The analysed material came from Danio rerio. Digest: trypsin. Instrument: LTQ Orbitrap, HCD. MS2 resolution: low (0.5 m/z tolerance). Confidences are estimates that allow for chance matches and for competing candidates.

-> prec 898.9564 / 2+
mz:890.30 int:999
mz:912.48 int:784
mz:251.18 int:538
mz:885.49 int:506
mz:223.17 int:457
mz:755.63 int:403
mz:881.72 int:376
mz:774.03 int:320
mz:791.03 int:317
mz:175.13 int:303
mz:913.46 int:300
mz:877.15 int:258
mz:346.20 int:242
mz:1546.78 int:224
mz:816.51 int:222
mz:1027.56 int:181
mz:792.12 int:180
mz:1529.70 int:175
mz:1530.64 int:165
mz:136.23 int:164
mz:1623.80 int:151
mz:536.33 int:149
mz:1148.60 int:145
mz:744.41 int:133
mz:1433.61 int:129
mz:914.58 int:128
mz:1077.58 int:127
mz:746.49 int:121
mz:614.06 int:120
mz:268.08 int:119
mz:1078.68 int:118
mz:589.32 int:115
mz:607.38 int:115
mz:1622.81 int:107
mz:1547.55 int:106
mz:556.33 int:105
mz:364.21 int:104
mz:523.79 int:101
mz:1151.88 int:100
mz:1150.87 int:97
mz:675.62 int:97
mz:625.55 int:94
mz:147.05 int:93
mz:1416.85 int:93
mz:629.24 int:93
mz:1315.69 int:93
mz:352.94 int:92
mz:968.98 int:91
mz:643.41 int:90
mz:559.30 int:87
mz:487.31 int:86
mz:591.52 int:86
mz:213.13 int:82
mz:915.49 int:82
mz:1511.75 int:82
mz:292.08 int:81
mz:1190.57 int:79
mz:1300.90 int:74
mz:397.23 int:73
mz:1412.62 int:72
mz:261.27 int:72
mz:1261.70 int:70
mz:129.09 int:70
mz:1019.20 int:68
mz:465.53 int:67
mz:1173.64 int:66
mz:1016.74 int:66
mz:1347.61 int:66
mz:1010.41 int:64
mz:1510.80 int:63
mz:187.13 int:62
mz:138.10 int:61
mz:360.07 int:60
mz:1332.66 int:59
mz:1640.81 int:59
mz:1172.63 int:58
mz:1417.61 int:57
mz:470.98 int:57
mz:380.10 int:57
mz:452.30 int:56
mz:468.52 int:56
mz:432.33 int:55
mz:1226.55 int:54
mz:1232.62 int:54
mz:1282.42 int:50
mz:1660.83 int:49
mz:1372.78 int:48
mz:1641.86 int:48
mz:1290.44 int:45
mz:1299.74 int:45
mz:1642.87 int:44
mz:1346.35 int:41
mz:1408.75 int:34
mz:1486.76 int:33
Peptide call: HILTAAYDTGFRFER
Posterior probability: 99%
Modifications: none
Chemical formula: C82H121N23O23
Calculated monoisotopic mass: 1795.9006 Da
Error: -1.3 ppm
Intensity explained: 48%
Bond coverage: 7 of 14
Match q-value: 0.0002
Neutral mass: 1795.898 Da
Residues whose order the peaks leave open: H1-I2, A6-Y7, T9-E14
Ions assigned: 175.13 [y1], 912.48 [y7], 1027.56 [y8], 1261.70 [y10], 1332.66 [y11], 1433.61 [y12], 1546.78 [y13], 774.03 [y13^2], 251.18 [b2], 364.21 [b3], 536.33 [b5], 885.49 [b8], 1622.81 [b14], 1010.41 [y8-NH3], 1315.69 [y11-NH3], 1529.70 [y13-NH3], 346.20 [b3-H2O], 223.17 [a2], 589.32 [b6-H2O or y4-H2O], 607.38 [y4 or b6], 890.30 [precursor-H2O^2], 136.23 [imm(Y)], 913.46 [y7+i], 1530.64 [y13-NH3+i]